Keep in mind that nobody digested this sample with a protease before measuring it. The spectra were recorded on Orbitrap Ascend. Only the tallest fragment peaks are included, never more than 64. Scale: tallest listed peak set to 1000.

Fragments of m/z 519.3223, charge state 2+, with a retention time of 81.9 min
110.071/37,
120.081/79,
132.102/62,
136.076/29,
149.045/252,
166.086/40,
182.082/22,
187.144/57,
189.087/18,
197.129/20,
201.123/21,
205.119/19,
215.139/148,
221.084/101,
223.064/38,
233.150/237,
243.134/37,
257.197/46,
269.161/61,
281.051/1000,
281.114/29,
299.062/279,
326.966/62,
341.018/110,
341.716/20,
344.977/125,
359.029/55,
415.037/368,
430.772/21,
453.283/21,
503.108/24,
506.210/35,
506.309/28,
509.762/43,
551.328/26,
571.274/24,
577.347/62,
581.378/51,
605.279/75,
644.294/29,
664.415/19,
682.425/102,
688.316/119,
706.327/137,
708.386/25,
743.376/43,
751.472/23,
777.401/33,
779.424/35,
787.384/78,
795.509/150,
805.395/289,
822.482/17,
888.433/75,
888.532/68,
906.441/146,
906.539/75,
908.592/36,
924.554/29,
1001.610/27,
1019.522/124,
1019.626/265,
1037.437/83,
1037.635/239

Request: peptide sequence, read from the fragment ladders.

The neutral mass calculated from the precursor m/z 519.3223 and charge 2+ is 1036.630 Da.

The y-ion series, read from the C-terminus, with a start of 19.018 (water plus a proton):
y1 132.102: +113.084 = L/I
y2 269.161: +137.059 = H
y4 453.283: +184.122 = maybe A + L/I; order not shown
y5 581.378: +128.095 = K
y6 682.425: +101.047 = T
y7 795.509: +113.084 = L/I
y8 908.592: +113.083 = L/I
Last y ion to whole peptide (MH+): 129.05 = E

b ions read from the N-terminal end; the starting point is a proton (1.007):
b2 243.134: +242.127 = maybe E + L/I, or K + N; order not shown
b 906.539: +663.405 = a gap that this step does not resolve
Going from the last b ion to the whole peptide (MH+ minus water): 113.09 = L/I

These steps get as far as ELLTK[184.122]HL, leaving the gaps open. Mass does not tell L from I, so L stands for either.

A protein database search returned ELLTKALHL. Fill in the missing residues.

Gap 184.122 -> AL (184.121)
Peptide mass: 1036.628 Da (calculated).

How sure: very high
Fragment assignments: 110.071 imm. H | 132.102 y1+ | 215.139 a2+ | 243.134 b2+ | 269.161 y2+ | 341.716 y6++ | 453.283 y4+ | 581.378 y5+ | 664.415 y6-H2O+ | 682.425 y6+ | 751.472 b7-H2O+ | 795.509 y7+ | 888.532 b8-H2O+ | 906.539 b8+ | 908.592 y8+ | 1037.635 parent+
Looks chimeric with: KMMDVTVTI (2+, m/z 519.27): 233.150 y2+ | 506.210 b4+ | 605.279 b5+ | 706.327 b6+ | 805.395 b7+ | 906.441 b8+